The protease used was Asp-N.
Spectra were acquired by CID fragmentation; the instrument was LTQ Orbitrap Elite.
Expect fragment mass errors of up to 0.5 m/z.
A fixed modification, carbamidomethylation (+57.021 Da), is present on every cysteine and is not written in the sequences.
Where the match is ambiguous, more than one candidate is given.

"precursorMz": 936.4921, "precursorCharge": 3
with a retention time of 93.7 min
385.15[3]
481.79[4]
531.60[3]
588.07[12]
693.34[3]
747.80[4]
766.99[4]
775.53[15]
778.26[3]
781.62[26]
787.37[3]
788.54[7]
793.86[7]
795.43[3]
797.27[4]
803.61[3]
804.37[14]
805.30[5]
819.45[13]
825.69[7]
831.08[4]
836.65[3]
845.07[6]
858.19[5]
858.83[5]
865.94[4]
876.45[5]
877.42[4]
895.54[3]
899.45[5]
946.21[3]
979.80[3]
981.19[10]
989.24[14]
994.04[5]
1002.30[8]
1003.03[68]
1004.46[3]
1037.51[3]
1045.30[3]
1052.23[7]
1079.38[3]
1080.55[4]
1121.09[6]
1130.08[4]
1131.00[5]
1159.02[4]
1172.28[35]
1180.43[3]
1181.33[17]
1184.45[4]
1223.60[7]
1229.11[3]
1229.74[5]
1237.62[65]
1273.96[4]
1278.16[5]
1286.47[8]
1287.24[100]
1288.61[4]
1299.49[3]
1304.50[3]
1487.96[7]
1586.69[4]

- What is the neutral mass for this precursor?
  (m/z − 1.00728) × 3 = 2806.454 Da.

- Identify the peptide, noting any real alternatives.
  DRRQGIVHVIGPEQGFTLPGTTLVCG
Certainty: 99%

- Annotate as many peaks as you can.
  b8++ (481.79), b10++ (588.07), b22-H2O+++ (781.62), y8+ (804.37), y8+ 13C (805.30), b23-H2O+++ or b23-NH3+++ (819.45), b16++ (895.54), y9-H2O+ (899.45), b17++ (946.21), b18++ (1003.03), b21++ (1130.08), b23++ (1237.62)

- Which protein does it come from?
  3-isopropylmalate dehydratase (leu2, O14289), residues 114 to 139.

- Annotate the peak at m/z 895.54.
  Peak m/z 895.54 -> b16++: the first 16 residues (DRRQGIVHVIGPEQGF), charge 2+.

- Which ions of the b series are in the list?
  b8, b10, b16, b17, b18, b21 and b23.